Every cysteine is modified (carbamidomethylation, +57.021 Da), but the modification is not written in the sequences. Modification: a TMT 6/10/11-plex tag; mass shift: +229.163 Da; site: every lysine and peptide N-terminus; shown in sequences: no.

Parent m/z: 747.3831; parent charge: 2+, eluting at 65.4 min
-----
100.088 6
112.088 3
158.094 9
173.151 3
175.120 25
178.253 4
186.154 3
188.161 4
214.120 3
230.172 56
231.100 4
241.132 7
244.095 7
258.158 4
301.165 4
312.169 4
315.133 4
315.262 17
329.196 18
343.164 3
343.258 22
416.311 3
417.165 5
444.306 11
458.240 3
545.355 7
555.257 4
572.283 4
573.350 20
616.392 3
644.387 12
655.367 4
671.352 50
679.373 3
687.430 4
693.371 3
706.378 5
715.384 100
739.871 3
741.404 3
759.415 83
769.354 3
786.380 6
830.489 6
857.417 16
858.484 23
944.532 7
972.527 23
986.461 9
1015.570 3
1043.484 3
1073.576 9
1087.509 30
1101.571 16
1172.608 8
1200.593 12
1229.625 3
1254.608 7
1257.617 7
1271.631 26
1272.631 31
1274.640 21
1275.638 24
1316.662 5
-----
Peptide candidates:
  LTEADVNEAM[Oxidation]R, 0.99
Modifications: oxidation on M10
Chemical formula: C58[13C]4H105N16[15N]O23S
Calculated mass: 1492.7394 Da
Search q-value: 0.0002
Order not fixed by the main ion series: none
Interpreted peaks:
imm. R-NH3: 112.088
y1-NH3+: 158.094
y1+: 175.120
tag ion: 230.172
y2-CH4SO+: 258.158
internal NEA: 315.133
a1+: 315.262
y3-CH4SO+: 329.196
internal VNE: 343.164
b1+: 343.258
a2+: 416.311
internal TEAD: 417.165
b2+: 444.306
y4-CH4SO+: 458.240
a3+: 545.355
y5-CH4SO+: 572.283
b3+: 573.350
a4+: 616.392
b4+: 644.387
y6-CH4SO+: 671.352
precursor-CH4SO++: 715.384
b5-H2O+: 741.404
b5+: 759.415
y7-CH4SO+: 786.380
a6+: 830.489
y8-CH4SO+: 857.417
b6+: 858.484
a7+: 944.532
b7+: 972.527
y9-CH4SO+: 986.461
a8+: 1073.576
y10-CH4SO+: 1087.509
b8+: 1101.571
b9+: 1172.608

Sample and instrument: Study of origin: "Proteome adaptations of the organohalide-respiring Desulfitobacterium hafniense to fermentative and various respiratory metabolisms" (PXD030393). Taxon: Desulfitobacterium hafniense DCB-2. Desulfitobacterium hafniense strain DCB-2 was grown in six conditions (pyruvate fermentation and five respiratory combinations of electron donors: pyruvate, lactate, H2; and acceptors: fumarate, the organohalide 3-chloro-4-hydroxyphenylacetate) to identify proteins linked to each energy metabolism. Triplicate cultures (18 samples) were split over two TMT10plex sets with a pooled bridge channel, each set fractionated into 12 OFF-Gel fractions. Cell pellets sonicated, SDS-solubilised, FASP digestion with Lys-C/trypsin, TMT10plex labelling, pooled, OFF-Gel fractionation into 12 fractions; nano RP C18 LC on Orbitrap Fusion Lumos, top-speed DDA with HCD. Conditions of this sample: strain: DCB-2; material: cells; extract: OFF-Gel peptide fraction; fraction: 01. Proteins were cut into peptides with trypsin. Data were collected with HCD fragmentation on Orbitrap Fusion Lumos.